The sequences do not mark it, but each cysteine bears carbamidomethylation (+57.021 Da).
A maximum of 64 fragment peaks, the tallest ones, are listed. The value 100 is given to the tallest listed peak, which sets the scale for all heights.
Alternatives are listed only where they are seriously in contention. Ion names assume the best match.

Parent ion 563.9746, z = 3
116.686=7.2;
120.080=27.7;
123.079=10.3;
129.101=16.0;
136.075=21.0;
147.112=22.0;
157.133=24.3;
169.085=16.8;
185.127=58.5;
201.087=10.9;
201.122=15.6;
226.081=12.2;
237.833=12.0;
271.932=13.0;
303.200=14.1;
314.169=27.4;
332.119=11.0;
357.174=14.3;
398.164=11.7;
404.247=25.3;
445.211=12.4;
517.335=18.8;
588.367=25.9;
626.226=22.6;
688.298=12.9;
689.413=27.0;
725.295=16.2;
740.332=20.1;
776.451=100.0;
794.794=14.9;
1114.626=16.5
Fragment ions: y8 (776.451), b2 (185.127), b3 (314.169), y7 (689.413), y6 (588.367), y4 (404.247), a2 (157.133), y1 (147.112), y5 (517.335), y1-18 (129.101), internal LS (201.122), internal INE (357.174), y3 (303.200), b4 (445.211), internal AE (201.087)
ID: LAEMINELSTALTGVK
Estimated probability: 0.99
PTMs: none
Chemical formula: C73H128N18O25S
Calculated mass: 1688.9019 Da
Precursor mass error: +0.1 ppm
Matched intensity: 63%
Cleavages seen: 10 of 15
Protein match: TMED2 (MEDL_67900, A0A8S3VIF2)
Position in protein: 134-149
Order not shown by the fragments: L1-A2, I5-L8, G14-V15

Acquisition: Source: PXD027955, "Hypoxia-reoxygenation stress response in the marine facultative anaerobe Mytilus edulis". Sample origin: Mytilus edulis. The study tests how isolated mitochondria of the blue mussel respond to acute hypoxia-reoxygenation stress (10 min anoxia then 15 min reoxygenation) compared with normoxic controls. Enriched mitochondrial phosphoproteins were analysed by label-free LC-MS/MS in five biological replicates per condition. Sample conditions: material: digestive gland mitochondria; extract: phosphoprotein enrichment; treatment: hypoxia-reoxygenation (10 min anoxia, 15 min reoxygenation). Enzymatic digestion was performed using trypsin. What were the spectra measured on? Q Exactive.